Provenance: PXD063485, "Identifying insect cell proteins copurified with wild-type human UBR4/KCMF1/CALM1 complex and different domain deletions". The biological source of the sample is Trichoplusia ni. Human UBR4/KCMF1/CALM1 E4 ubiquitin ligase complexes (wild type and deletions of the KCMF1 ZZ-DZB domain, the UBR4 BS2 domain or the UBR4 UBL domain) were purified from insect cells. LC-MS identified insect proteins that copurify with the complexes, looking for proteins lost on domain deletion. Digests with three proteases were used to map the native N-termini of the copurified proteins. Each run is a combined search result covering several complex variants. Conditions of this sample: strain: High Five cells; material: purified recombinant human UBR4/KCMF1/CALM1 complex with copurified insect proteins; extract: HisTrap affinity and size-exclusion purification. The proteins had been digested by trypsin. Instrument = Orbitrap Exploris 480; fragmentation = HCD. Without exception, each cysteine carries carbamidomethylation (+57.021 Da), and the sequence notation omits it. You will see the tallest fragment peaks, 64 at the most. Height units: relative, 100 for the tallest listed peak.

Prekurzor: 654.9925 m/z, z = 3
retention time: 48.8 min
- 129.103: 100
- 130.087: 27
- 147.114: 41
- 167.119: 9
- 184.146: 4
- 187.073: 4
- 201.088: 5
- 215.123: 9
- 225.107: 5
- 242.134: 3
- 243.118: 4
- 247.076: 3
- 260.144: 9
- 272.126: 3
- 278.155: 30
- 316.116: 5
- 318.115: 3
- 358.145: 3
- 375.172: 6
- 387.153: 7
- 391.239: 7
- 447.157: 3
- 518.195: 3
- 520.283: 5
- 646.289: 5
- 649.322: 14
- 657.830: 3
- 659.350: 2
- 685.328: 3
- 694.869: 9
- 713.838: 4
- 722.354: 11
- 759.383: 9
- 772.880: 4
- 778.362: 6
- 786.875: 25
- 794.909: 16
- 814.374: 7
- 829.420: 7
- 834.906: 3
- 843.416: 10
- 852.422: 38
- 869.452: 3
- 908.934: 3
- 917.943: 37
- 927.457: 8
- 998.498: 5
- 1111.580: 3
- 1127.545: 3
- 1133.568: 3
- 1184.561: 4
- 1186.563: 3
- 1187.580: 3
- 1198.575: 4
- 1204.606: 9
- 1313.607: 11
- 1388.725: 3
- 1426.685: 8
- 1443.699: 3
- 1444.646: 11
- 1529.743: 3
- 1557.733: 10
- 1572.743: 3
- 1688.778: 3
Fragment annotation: y1 147.114; y2 278.155; y3 391.239; y4 520.283; y5 649.322; y9 1133.568; y10 1204.606; y11(2+) 659.350; y12 1388.725; y12(2+) 694.869; y14(2+) 794.909; y15(2+) 852.422; y16(2+) 917.943; b2 260.144; b3 375.172; b6 646.289; b12(2+) 657.830; b13 1443.699; b13(2+) 722.354; b14 1572.743; b14(2+) 786.875; b15(2+) 843.416; b16(2+) 908.934; y1-18 129.103; y1-17 130.087; y10-17 1187.580; b2-18 242.134; b2-17 243.118; b3-17 358.145; b13-17(2+) 713.838; b14-17(2+) 778.362; b15-17(2+) 834.906; int DA 187.073; int AE 201.088; int MD 247.076; int AEA 272.126; int DAE 316.116; int MDA 318.115; int DAEA 387.153; int MDAE 447.157
Best hit: KMDAEAIAQREAEELMK (confidence 99%)
Modified residues: none | Explained intensity: 77% | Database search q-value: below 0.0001 | Source protein: Eukaryotic translation initiation factor 3 subunit A (LOC113502878, A0A7E5WI27) | Position in protein: 667-683 | Organism: Trichoplusia ni | Measured neutral mass: 1961.956 Da | Order taken from the database: A4-E5, Q9-A12